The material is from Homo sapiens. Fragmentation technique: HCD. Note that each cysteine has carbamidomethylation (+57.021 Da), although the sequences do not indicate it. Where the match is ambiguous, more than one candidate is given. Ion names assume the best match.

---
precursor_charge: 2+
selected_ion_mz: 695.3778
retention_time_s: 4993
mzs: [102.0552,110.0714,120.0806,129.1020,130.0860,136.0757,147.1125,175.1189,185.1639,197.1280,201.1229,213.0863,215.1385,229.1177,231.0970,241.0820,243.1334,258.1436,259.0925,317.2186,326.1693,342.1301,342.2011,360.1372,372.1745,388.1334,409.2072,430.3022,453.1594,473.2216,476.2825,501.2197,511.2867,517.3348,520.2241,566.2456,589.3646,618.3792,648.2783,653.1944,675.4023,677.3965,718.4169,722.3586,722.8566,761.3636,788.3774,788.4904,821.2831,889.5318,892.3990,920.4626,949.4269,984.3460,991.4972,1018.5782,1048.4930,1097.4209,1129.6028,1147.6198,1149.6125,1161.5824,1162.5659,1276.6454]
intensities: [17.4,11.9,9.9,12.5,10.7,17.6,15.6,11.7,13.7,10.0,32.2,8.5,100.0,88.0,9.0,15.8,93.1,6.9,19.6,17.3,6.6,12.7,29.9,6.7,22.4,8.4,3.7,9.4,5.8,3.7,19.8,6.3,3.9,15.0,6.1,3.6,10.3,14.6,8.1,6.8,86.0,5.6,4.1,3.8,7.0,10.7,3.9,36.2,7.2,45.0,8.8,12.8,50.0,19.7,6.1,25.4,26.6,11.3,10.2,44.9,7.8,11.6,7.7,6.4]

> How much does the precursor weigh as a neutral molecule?
1388.741 Da, where the mass equals 2 times (m/z − 1.00728).

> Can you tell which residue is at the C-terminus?
Lysine (K).

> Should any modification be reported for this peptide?
No, none to report.

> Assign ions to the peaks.
147.1125 y1, 317.2186 y3, 430.3022 y4, 517.3348 y5, 618.3792 y6, 675.4023 y7, 788.4904 y8, 889.5318 y9, 1018.5782 y10, 1147.6198 y11, 1276.6454 y12, 243.1334 b2, 372.1745 b3, 501.2197 b4, 129.1020 y1-H2O, 130.0860 y1-NH3, 1129.6028 y11-H2O, 215.1385 a2, 473.2216 a4, 201.1229 SL internal, 213.0863 ET-H2O internal, 231.0970 ET internal, 241.0820 EE-H2O internal, 258.1436 SLG internal, 259.0925 EE internal, 342.1301 EET-H2O internal, 360.1372 EET internal, 388.1334 EEE internal, 102.0552 imm(E)

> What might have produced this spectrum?
LEEETLGTSLGLK (0.99)